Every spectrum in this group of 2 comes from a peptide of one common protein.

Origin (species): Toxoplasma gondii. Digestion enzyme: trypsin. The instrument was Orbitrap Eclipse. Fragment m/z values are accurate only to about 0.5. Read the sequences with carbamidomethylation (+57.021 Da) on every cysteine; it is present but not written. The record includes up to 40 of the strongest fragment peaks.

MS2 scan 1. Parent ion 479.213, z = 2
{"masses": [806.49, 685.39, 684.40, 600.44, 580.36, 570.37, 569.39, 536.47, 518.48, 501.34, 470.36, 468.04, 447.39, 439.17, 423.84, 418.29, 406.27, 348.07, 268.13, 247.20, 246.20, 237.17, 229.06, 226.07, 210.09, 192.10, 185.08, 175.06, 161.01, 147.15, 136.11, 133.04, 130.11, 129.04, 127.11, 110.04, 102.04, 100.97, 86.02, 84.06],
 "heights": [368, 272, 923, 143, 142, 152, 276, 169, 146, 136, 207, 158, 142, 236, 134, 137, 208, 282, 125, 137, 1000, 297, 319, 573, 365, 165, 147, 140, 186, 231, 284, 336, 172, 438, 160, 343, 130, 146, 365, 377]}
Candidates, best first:
  CIDYCVK (99%)
Fragment ions: 246.20 [y2 or a2], 684.40 [y5], 86.02 [imm L/I], 133.04 [a1], 136.11 [imm Y], 569.39 [y4], 685.39 [y5 13C], 147.15 [y1], 406.27 [y3], 470.36 [precursor-H2O 2+]

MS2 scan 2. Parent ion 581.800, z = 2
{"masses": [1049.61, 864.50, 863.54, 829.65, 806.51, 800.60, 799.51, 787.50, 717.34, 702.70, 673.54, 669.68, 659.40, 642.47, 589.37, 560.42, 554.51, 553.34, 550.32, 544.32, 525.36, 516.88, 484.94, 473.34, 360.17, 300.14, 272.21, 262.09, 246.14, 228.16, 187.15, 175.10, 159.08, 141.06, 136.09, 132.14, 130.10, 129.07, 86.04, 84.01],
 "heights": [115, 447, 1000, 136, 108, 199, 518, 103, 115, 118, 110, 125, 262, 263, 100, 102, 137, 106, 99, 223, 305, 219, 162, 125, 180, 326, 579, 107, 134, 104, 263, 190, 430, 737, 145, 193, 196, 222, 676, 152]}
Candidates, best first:
  LWGM[Oxidation]DALNVK (99%)
Fragment ions: 863.54 [y8], 272.21 [a2], 864.50 [y8 13C], 159.08 [imm W], 300.14 [b2], 525.36 [y9 2+], 659.40 [y6], 544.32 [y5], 129.07 [y1-H2O], 360.17 [y3], 246.14 [y2], 473.34 [y4], 1049.61 [y9], 806.51 [y7], 228.16 [y2-H2O]

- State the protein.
  subtilisin (SUB1, S8F5S3).

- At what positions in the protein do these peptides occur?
  LWGMDALNVK (225-234), CIDYCVK (361-367).

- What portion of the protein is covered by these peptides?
  17 of 761 residues (2%).